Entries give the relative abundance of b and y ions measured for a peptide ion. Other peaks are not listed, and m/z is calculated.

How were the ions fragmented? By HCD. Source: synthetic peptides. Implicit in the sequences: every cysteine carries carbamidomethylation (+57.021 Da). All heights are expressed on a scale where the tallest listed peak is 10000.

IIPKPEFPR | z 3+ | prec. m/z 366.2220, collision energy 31
<peaks>
175.119/868 (y1)
210.124/99 (y3++)
227.175/1564 (b2)
272.172/375 (y2)
323.171/1533 (y5++)
387.219/517 (y6++)
413.247/11 (b7++)
419.240/709 (y3)
435.745/3208 (y7++)
492.287/298 (y8++)
548.283/257 (y4)
645.336/10000 (y5)
773.430/215 (y6)
870.483/63 (y7)
</peaks>

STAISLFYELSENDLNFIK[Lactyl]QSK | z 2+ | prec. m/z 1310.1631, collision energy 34
<peaks>
234.145/2484 (y2)
260.124/2646 (b3)
373.208/2795 (b4)
460.240/1882 (b5)
562.320/10000 (y4)
675.404/2384 (y5)
822.472/2937 (y6)
936.515/2485 (y7)
1049.599/2703 (y8)
1278.669/2894 (y10)
</peaks>

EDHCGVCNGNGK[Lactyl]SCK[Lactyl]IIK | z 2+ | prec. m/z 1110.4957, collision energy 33
<peaks>
147.113/10000 (y1)
260.197/9668 (y2)
382.136/2710 (b3)
599.188/6230 (b5)
1248.662/2290 (y10)
</peaks>

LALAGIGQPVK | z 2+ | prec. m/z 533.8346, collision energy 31
<peaks>
147.113/1923 (y1)
185.128/10000 (b2)
246.181/38 (y2)
298.213/3328 (b3)
343.234/4648 (y3)
349.713/129 (y7++)
369.250/592 (b4)
426.271/1013 (b5)
471.293/812 (y4)
477.293/24 (y10++)
528.314/2988 (y5)
539.355/29 (b6)
641.398/754 (y6)
698.420/7500 (y7)
724.435/69 (b8)
769.457/6270 (y8)
882.541/3618 (y9)
953.578/1775 (y10)
</peaks>

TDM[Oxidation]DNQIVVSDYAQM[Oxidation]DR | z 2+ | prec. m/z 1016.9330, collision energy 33
<peaks>
175.119/3789 (y1)
217.082/768 (b2)
290.146/563 (y2)
364.117/706 (b3)
437.181/1171 (y3)
479.144/1693 (b4)
565.240/892 (y4)
593.187/1621 (b5)
636.277/1661 (y5)
721.246/2971 (b6)
799.340/3137 (y6)
834.330/1705 (b7)
914.367/1635 (y7)
933.398/683 (b8)
1001.399/8647 (y8)
1100.468/7422 (y9)
1199.536/10000 (y10)
1312.620/4690 (y11)
1440.679/1030 (y12)
1554.722/629 (y13)
</peaks>

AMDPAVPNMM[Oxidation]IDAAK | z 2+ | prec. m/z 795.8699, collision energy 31
<peaks>
147.113/710 (y1)
203.085/546 (b2)
218.150/163 (y2)
318.112/935 (b3)
398.191/13 (y7++)
404.214/746 (y4)
415.165/293 (b4)
486.202/681 (b5)
503.738/295 (y9++)
517.298/164 (y5)
553.273/83 (y10++)
585.270/628 (b6)
637.318/169 (y12++)
664.333/256 (y6)
760.351/102 (y14++)
795.374/10000 (y7)
909.417/198 (y8)
1006.470/2720 (y9)
1273.628/86 (y12)
1388.655/70 (y13)
</peaks>

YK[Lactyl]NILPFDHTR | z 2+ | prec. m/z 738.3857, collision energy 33
<peaks>
175.119/657 (y1)
276.167/284 (y2)
364.187/4578 (b2)
386.690/269 (y6++)
413.226/3662 (y3)
478.230/4275 (b3)
528.253/293 (y4)
591.314/1395 (b4)
656.854/129 (y10++)
675.321/338 (y5)
704.398/142 (b5)
772.374/10000 (y6)
885.458/4824 (y7)
998.542/1995 (y8)
1112.585/5732 (y9)
1312.701/190 (y10)
</peaks>

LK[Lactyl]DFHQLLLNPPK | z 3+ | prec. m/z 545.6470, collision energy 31
<peaks>
147.113/4043 (y1)
171.113/3284 (y3++)
228.134/972 (y4++)
244.166/3135 (y2)
284.676/81 (y5++)
288.655/270 (b4++)
314.207/1444 (b2)
341.218/10000 (y3)
357.184/1135 (b5++)
397.760/138 (y7++)
421.214/3918 (b6++)
429.234/3135 (b3)
455.261/1400 (y4)
477.756/959 (b7++)
530.319/1938 (y9++)
534.298/1573 (b8++)
568.345/1167 (y5)
590.840/90 (b9++)
603.853/1593 (y10++)
661.367/4761 (y11++)
681.429/1375 (y6)
713.362/1581 (b5)
761.425/2930 (y12++)
794.513/2610 (y7)
922.572/341 (y8)
954.504/942 (b7)
1067.588/251 (b8)
</peaks>

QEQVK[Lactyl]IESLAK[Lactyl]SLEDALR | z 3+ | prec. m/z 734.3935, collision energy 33
<peaks>
175.119/2484 (y1)
258.108/744 (b2)
288.203/772 (y2)
343.179/1318 (b5++)
359.240/2839 (y3)
386.167/894 (b3)
399.721/366 (b6++)
464.243/201 (b7++)
474.267/1735 (y4)
485.235/1200 (b4)
502.275/942 (y8++)
507.759/315 (b8++)
603.310/3457 (y5)
685.352/2534 (b5)
716.394/3428 (y6)
798.436/1432 (b6)
803.426/10000 (y7)
927.478/754 (b7)
1003.542/5137 (y8)
1014.510/765 (b8)
1074.579/4607 (y9)
1127.594/399 (b9)
1187.663/486 (y10)
1198.631/1035 (b10)
1274.695/929 (y11)
1403.738/361 (y12)
</peaks>